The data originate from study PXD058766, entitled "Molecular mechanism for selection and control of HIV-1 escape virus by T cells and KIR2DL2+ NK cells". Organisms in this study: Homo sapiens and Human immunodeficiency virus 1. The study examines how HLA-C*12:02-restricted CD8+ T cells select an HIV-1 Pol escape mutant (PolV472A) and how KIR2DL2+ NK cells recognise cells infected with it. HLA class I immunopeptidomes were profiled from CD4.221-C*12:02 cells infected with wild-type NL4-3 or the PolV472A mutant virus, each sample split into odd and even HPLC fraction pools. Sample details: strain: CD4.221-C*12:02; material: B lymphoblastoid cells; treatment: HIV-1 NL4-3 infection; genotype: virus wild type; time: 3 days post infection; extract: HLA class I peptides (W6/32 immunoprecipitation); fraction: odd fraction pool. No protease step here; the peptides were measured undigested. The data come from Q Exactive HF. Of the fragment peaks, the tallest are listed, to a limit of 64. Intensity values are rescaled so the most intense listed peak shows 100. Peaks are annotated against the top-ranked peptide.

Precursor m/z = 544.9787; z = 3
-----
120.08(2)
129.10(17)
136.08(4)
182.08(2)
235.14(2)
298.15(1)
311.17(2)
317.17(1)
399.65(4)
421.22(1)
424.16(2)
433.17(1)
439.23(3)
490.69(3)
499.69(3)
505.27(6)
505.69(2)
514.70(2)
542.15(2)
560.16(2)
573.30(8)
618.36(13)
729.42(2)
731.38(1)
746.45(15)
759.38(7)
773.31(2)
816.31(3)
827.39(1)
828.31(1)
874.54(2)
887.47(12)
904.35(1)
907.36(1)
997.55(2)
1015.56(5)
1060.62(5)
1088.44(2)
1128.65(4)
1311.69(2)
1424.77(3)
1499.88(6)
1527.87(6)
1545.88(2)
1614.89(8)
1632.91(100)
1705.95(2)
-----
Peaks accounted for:
505.27 → y5
573.30 → b5
618.36 → y6
729.42 → y7-NH3
731.38 → a6
746.45 → y7
759.38 → b6
874.54 → y8
887.47 → b7
997.55 → b8-H2O
1015.56 → b8
1060.62 → y9
1128.65 → b9
1499.88 → a13
1527.87 → b13
1545.88 → y13
1632.91 → p
First choice: SSRLEWKKLGRSVS
Reliability: 99%
Precursor mass error: +2.2 ppm | Matched intensity: 70% | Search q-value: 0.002 | Source protein: Junctional adhesion molecule B (JAM2, P57087) | Position in protein: 58-71 | Measured neutral mass: 1631.914 Da | Order taken from the database: S2-E5, G10-V13